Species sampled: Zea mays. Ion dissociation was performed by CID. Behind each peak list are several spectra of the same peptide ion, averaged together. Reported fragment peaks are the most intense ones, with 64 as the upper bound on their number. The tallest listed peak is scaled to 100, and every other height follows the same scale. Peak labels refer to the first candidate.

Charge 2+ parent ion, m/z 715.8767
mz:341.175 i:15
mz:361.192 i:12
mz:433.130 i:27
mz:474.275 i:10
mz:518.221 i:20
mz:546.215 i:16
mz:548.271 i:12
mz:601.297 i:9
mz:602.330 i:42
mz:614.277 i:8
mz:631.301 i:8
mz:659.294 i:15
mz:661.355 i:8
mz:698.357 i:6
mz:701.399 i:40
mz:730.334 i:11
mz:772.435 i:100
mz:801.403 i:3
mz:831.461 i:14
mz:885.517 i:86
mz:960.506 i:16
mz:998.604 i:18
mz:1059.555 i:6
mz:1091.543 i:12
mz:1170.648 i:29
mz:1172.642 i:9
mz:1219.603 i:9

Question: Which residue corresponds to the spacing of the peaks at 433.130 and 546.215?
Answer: Gap of 113.085 observed, consistent with residue mass 113.084 for leucine or isoleucine (L/I).

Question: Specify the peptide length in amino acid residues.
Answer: Its length is 12 residues.

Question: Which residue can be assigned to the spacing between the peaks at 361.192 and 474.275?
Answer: gap=113.083; residue=leucine or isoleucine (L/I); residue mass=113.084

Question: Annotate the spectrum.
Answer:
| m/z | ion |
|---|---|
| 772.435 | y6 |
| 885.517 | y7 |
| 602.330 | y4 |
| 701.399 | y5 |
| 1170.648 | y10 |
| 433.130 | b4 |
| 518.221 | a5 |
| 998.604 | y8 |
| 546.215 | b5 |
| 659.294 | b6 |
| 361.192 | y2 |
| 730.334 | b7 |
| 474.275 | y3 |
| 631.301 | a6 |

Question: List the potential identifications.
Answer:
1. MEGDILAVQIWR (secure)

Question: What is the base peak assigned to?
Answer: m/z 772.435 is y6: the last 6 residues (AVQIWR), charge 1+.

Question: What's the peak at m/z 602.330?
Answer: Assignment for m/z 602.330: y4, i.e. the last 4 residues (QIWR), charge 1+.

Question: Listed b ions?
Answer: b4, b5, b6 and b7.